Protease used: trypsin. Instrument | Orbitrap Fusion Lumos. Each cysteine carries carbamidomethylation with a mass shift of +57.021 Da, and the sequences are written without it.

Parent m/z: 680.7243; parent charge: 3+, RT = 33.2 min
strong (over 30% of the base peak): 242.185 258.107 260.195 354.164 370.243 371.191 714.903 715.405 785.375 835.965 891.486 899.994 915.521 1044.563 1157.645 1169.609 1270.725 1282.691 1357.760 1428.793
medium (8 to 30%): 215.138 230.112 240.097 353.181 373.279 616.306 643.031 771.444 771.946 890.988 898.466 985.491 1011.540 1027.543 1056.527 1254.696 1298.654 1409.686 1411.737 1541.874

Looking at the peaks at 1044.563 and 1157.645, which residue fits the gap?
The gap is 113.082, which matches leucine or isoleucine (L/I), residue mass 113.084.

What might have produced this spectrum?
IKQEIASIIEQREELLK
Match confidence: very high, 99%

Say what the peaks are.
- int(QE-CO), 230.11
- int(QE-H2O), 240.10
- b2, 242.19
- int(QE), 258.11
- y2, 260.20
- int(QEI-H2O), 353.18
- b3, 370.24
- int(QEI), 371.19
- y3, 373.28
- y16+++, 643.03
- y12++, 714.90
- y12++ isotope, 715.41
- y13++, 771.44
- y13++ isotope, 771.95
- y14++, 835.97
- b15++, 890.99
- y15-NH3++, 891.49
- y15++, 899.99
- y7, 915.52
- y8-NH3, 1027.54
- y8, 1044.56
- y9, 1157.65
- y10, 1270.73
- y11, 1357.76
- y12, 1428.79
- y13, 1541.87